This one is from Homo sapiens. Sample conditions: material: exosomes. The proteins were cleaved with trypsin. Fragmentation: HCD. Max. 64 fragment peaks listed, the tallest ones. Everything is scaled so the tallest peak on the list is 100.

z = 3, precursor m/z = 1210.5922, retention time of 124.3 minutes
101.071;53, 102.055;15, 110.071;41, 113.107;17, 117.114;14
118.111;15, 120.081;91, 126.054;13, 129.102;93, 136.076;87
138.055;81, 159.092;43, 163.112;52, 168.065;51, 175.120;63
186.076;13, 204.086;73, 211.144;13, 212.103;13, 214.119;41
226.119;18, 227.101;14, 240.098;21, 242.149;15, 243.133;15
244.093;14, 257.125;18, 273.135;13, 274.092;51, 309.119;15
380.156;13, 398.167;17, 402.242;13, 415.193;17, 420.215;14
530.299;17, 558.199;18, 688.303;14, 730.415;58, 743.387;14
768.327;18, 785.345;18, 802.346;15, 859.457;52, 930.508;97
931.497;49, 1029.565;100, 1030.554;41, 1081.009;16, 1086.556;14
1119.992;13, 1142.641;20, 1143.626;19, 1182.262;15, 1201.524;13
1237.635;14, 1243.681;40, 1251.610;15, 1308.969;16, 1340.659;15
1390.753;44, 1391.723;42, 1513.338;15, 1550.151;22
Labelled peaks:
101.071: a1
102.055: imm E
120.081: imm F
159.092: imm W
175.120: y1
212.103: internal PN
240.098: b2-NH3
242.149: internal QL
244.093: internal DQ
257.125: b2
398.167: b4-NH3
402.242: y3
415.193: b4
530.299: y4
558.199: b5-NH3
688.303: b6
730.415: y6
802.346: b8
859.457: y7
930.508: y8
1029.565: y9
1030.554: y17++
1142.641: y10
1243.681: y11
1251.610: y21-NH3++
1390.753: y12
ID: QQSAC(cam)IGGPPNAC(cam)LDQLQNWFTIVAESLQQVR with an M+1 precursor
Probability: 65%
Next best: QQSAC(cam)IGGPPNAC(cam)LDQLQ(deam)NWFTIVAESLQQVR, 5%; QQSAC(cam)IGGPPNAC(cam)LDQ(deam)LQNWFTIVAESLQQVR, 5%; QQSAC(cam)IGGPPNAC(cam)LDQLQN(deam)WFTIVAESLQQVR, 5%
Taxon: Homo sapiens